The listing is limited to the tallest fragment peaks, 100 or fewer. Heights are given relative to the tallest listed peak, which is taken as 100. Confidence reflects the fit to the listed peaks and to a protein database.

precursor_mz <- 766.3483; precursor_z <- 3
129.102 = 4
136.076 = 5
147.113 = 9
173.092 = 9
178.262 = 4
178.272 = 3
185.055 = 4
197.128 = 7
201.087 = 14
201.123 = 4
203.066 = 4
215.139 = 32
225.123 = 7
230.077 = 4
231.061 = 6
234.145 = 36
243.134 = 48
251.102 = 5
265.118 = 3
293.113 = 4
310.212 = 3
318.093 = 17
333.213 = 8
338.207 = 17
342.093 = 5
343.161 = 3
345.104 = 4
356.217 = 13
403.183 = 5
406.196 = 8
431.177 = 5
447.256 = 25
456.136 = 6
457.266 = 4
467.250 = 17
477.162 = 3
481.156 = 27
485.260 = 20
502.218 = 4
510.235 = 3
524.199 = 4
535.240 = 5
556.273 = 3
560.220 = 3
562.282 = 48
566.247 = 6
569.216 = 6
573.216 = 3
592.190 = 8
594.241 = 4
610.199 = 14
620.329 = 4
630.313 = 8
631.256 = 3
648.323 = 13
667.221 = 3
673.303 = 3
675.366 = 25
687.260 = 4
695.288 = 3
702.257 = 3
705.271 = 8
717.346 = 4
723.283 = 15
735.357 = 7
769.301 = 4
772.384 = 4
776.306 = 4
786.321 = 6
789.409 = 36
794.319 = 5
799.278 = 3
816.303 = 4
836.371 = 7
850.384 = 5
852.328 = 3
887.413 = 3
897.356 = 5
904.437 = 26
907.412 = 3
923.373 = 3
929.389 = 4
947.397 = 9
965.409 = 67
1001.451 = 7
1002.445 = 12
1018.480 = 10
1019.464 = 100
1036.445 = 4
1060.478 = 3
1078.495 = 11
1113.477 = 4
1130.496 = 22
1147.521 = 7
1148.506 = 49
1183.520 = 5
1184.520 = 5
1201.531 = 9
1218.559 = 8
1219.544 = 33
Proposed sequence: ELLEYSDDIAEN[Deamidated]DNLDNVSK (prob. 0.99)
Chemical formula: C96H149N23O42
Calculated mass: 2296.0230 Da
Precursor error: +0.0 ppm
Share of listed intensity explained: 79%
Cleavages seen: 18 of 19
Observed mass: 2296.023 Da
Order taken from the database: E1-L2
Peak assignments: {"1019.46": "y9+", "965.41": "b8+", "1148.51": "y10+", "243.13": "b2+", "562.28": "y5+", "234.15": "y2+", "789.41": "y7+", "1219.54": "y11+", "215.14": "a2+", "481.16": "int YSDD", "904.44": "y8+", "675.37": "y6+", "447.26": "y4+", "1130.50": "y10-H2O+", "485.26": "b4+", "467.25": "b4-H2O+", "318.09": "int SDD", "338.21": "b3-H2O+", "201.09": "int AE", "356.22": "b3+", "648.32": "b5+", "1002.45": "y9-NH3+", "1078.50": "b9+", "173.09": "int AE-CO", "947.40": "b8-H2O+", "1201.53": "y11-H2O+", "147.11": "y1+", "333.21": "y3+", "630.31": "b5-H2O+", "406.20": "int LEY", "1001.45": "y9-H2O+", "225.12": "b2-H2O+", "735.36": "b6+", "566.25": "y10-NH3++", "231.06": "int DD", "850.38": "b7+", "136.08": "immonium Y", "251.10": "int YS", "431.18": "int SDDI", "129.10": "y1-H2O+", "717.35": "b6-H2O+", "185.06": "int SD-H2O", "203.07": "int SD", "345.10": "int N[Deamidated]DN", "293.11": "int EY", "230.08": "int DN", "772.38": "y7-NH3+", "457.27": "a4+", "620.33": "a5+", "887.41": "y8-NH3+", "1060.48": "b9-H2O+", "510.24": "y9++", "343.16": "int DNL", "265.12": "int EY-CO"}

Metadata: Taxonomy: Saccharomyces cerevisiae. Purified proteins crosslinked with BS3 (or EDC/NHS), resolved by SDS-PAGE, bands reduced, alkylated, digested with GluC plus trypsin or trypsin only; EASY-Spray 50 cm C18 nanoLC, Orbitrap Fusion Lumos, high/high MS and MS2 in Orbitrap. Conditions of this sample: material: recombinant Sgo1 (350-590) with Ycg1 (6-932, delta 499-555)-Brn1 (384-529); treatment: BS3 crosslinking; extract: gel band, trypsin digest. Protein cleavage by trypsin. Instrument = Orbitrap Fusion Lumos.